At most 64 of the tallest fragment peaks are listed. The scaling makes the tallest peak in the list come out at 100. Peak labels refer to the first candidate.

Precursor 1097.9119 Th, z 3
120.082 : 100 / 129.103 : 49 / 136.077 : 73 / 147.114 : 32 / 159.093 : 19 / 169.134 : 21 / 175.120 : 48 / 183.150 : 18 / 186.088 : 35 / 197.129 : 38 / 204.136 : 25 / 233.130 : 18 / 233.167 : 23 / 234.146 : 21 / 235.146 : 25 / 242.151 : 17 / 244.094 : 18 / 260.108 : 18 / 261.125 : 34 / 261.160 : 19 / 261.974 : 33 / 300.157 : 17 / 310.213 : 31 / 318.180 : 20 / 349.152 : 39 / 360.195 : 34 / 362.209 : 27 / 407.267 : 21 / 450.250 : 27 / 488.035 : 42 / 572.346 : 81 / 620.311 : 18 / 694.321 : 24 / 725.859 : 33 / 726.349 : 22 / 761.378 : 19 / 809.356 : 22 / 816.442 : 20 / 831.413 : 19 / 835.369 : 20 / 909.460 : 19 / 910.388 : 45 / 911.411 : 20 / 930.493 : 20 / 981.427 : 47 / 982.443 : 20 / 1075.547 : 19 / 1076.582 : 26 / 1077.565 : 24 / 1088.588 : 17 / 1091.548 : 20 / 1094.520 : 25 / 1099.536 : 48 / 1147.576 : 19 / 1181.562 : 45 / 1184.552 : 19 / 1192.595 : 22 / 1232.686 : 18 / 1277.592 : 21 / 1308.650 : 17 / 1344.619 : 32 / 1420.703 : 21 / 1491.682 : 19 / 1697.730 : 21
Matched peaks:
147.11 y1
204.14 y2
362.21 y4
572.35 y6
930.49 y9
1077.57 y10
1192.60 y11
1420.70 y13
186.09 b2
349.15 b3
620.31 b6
129.10 y1-H2O
1075.55 y21-NH3++
242.15 internal-LAG
310.21 internal-PLV
407.27 internal-PPLV
120.08 immonium F
136.08 immonium Y
ID: ANYLASPPLVVAYALAGTVDIDFETQPIGTGK, fairly confident, 90%
Molecular formula: C151H235N35O47
Theoretical neutral mass: 3290.7075 Da
Share of listed intensity explained: 36%
Cleavages seen: 11 of 31
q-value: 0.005
Protein: Aconitate hydratase 1 (ACO1, Q42560)
Protein positions: 552-583
Order not fixed by the main ion series: A1-N2, L4-S6, P7-V19, D20-I21, E24-Q26, P27-I28, G29-T30

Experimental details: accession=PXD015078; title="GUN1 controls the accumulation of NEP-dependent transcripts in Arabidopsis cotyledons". Species sampled: Arabidopsis thaliana. The digest was prepared with trypsin. Spectra from Q Exactive.